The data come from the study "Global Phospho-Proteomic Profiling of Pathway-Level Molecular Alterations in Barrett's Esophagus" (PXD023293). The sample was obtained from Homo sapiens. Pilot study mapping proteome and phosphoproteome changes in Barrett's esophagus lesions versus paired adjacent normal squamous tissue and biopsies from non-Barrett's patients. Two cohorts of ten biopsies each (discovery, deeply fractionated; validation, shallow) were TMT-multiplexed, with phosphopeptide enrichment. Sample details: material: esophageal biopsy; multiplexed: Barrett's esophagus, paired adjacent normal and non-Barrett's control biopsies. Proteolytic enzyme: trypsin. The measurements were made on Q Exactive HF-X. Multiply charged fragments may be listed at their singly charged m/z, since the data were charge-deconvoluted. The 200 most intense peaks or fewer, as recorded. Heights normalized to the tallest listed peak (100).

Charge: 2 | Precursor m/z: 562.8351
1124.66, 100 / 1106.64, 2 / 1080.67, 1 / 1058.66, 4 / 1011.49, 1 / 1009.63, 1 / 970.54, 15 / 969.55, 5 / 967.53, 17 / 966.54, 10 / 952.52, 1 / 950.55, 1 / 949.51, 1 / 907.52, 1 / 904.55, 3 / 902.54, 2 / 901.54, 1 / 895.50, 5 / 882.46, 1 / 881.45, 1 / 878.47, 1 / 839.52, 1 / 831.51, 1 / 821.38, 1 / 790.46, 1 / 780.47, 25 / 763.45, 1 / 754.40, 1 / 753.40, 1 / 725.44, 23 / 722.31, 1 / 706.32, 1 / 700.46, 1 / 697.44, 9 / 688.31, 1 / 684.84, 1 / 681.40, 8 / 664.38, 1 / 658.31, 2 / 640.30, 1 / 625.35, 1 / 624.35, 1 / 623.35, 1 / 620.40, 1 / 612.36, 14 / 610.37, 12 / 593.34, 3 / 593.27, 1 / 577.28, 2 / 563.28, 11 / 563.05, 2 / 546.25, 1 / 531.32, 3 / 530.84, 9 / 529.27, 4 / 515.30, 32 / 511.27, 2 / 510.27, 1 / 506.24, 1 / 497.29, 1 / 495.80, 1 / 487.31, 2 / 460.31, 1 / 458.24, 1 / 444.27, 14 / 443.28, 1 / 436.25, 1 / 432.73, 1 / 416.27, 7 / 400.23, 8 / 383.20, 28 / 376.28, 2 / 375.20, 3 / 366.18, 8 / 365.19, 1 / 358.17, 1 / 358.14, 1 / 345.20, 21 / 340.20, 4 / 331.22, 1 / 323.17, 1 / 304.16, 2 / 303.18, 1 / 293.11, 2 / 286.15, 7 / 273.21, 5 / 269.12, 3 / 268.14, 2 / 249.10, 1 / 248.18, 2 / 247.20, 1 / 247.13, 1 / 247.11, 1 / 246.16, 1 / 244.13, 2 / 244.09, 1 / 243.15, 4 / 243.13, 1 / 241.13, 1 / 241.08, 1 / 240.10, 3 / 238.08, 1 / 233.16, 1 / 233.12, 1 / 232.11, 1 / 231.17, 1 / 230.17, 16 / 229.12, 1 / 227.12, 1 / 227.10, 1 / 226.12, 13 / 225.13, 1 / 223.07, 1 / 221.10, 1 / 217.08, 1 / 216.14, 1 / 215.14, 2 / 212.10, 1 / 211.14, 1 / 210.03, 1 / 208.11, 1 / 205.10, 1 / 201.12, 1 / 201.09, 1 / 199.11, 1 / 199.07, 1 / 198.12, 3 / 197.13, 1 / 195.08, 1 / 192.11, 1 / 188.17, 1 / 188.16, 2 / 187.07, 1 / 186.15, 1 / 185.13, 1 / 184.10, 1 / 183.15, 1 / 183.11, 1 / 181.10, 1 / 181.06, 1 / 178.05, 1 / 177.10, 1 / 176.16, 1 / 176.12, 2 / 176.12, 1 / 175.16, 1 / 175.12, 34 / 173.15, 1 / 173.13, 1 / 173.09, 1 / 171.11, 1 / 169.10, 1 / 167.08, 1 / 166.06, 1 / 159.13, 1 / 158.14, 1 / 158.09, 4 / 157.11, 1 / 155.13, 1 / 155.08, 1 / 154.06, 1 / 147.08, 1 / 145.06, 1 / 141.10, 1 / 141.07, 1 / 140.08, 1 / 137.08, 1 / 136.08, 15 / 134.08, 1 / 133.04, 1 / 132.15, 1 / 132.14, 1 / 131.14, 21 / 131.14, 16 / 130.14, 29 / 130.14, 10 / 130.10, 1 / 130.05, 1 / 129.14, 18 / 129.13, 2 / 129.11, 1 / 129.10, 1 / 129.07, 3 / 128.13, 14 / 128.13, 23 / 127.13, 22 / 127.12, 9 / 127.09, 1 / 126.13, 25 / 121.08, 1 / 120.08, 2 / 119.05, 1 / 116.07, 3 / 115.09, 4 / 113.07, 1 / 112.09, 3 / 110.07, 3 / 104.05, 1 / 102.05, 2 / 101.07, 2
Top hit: [TMT6plex]-DVAPLPQR, 0.98
Modifications: a TMT 6/10/11-plex tag on the N-terminus | Formula: C47[13C]4H86N13[15N]O14 | Theoretical neutral mass: 1123.6552 Da | Error: +0.4 ppm | Matched intensity: 71% | Bonds covered: 7 of 7 | Observed mass: 1123.656 Da
Identified fragments: 101.07 Q immonium, 112.09 R-NH3 immonium, 126.13 reporter ion, 127.12 reporter ion, 127.13 reporter ion, 128.13 reporter ion, 128.13 reporter ion, 129.11 R immonium, 129.13 reporter ion, 129.14 reporter ion, 130.14 reporter ion, 130.14 reporter ion, 131.14 reporter ion, 131.14 reporter ion, 132.14 reporter ion iso1, 132.15 reporter ion iso1, 141.10 int AP-CO, 157.11 y1-H2O, 158.09 y1-NH3, 169.10 int AP, 171.11 int VA, 175.12 y1, 176.12 y1 iso1, 183.15 int PL-CO, 198.12 int PQ-CO, 211.14 int PL, 226.12 int PQ, 227.12 int PQ iso1, 230.17 cleaved tag, 231.17 cleaved tag iso1, 286.15 y2-NH3, 303.18 y2, 345.20 b1, 383.20 y3-NH3, 400.23 y3, 416.27 a2, 436.25 int PLPQ, 444.27 b2, 487.31 a3, 497.29 b3-H2O, 515.30 b3, 593.34 y5-NH3, 610.37 y5, 612.36 b4, 664.38 y6-NH3, 681.40 y6, 697.44 a5, 725.44 b5, 763.45 y7-NH3, 780.47 y7, 950.55 b7, 1124.66 parent